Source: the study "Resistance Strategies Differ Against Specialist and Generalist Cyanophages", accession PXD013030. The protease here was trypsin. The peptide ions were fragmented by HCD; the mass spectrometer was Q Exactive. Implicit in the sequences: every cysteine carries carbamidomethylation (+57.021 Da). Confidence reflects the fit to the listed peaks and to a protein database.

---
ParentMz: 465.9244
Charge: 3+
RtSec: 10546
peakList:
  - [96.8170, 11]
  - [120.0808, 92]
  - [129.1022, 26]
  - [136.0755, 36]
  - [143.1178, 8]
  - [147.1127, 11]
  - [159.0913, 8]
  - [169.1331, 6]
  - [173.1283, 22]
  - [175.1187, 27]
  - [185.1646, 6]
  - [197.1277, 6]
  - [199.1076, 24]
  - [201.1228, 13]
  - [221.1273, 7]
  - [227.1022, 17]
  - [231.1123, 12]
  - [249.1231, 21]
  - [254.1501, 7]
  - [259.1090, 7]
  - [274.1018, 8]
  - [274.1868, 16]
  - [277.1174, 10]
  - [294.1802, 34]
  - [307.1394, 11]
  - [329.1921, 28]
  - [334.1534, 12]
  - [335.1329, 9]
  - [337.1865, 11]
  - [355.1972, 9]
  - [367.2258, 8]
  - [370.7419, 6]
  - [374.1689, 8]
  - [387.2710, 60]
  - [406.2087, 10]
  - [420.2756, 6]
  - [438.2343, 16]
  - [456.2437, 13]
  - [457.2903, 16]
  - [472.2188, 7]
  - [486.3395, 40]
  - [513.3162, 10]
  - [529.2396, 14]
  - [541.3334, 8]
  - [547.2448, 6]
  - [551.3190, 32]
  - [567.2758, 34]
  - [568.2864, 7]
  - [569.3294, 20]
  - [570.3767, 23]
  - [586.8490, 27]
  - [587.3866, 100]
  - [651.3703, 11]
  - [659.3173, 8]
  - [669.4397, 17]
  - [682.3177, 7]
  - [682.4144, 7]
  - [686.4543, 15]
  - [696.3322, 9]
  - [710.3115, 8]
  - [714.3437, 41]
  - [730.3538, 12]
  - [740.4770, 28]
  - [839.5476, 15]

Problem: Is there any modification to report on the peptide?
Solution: No, nothing to report.

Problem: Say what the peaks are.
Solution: 147.1127 -> y1, 294.1802 -> y2, 567.2758 -> y5, 714.3437 -> y6, 199.1076 -> b2, 355.1972 -> b4, 456.2437 -> b5, 569.3294 -> b6, 682.4144 -> b7, 129.1022 -> y1-H2O, 696.3322 -> y6-H2O, 337.1865 -> b4-H2O, 438.2343 -> b5-H2O, 551.3190 -> b6-H2O, 541.3334 -> a6, 254.1501 -> internal PVG, 274.1018 -> internal TGD, 120.0808 -> F immonium

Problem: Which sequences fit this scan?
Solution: TPVGTIIFTGDFK (90%)
Apparently also in the isolation window: EFVGGGYVTVLVR (3+), giving 175.1187 -> y1, 274.1868 -> y2, 277.1174 -> b2, 387.2710 -> y3, 486.3395 -> y4, 587.3866 -> y5, 686.4543 -> y6, 710.3115 -> b7